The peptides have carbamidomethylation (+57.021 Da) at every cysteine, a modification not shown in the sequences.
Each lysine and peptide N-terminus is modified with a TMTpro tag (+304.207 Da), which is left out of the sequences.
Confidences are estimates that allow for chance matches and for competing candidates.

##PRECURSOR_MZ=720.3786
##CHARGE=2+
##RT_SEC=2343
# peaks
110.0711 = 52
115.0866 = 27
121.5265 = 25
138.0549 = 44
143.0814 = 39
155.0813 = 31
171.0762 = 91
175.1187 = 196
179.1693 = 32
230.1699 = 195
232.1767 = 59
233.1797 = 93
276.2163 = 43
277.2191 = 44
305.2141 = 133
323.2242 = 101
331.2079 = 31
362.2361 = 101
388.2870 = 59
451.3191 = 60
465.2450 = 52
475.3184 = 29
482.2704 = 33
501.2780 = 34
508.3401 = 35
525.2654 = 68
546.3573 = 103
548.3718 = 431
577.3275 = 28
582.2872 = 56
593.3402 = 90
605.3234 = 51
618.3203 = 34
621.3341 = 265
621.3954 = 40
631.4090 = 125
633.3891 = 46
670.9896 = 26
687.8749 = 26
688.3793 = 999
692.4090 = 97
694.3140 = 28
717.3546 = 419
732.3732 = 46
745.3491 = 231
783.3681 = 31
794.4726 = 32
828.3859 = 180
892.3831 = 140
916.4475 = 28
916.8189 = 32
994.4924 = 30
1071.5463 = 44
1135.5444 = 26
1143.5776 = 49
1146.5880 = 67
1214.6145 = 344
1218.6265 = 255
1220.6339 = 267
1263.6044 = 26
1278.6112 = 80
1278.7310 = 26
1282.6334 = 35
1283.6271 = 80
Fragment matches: whole tag (305.2141); b1+ (362.2361); y1+ (451.3191); b2+ (525.2654); y2+ (548.3718); b3+ (582.2872); y3-CH4SO+ (631.4090); precursor-CH4SO++ (688.3793); a4+ (717.3546); b4+ (745.3491); y4-CH4SO+ (794.4726); b5-CH4SO+ (828.3859); b5+ (892.3831)
Sequence: GM[+31.9898]GYM[+15.9949]PK - fairly confident
Modifications: dioxidation on M2 and oxidation on M5 | Elemental formula: C50[13C]14H104N10[15N]4O18S2 | Calculated mass: 1438.7446 Da | Observed mass: 1438.743 Da

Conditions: Biological source: Homo sapiens. Protease used: trypsin. Acquisition: HCD on Orbitrap Exploris 480.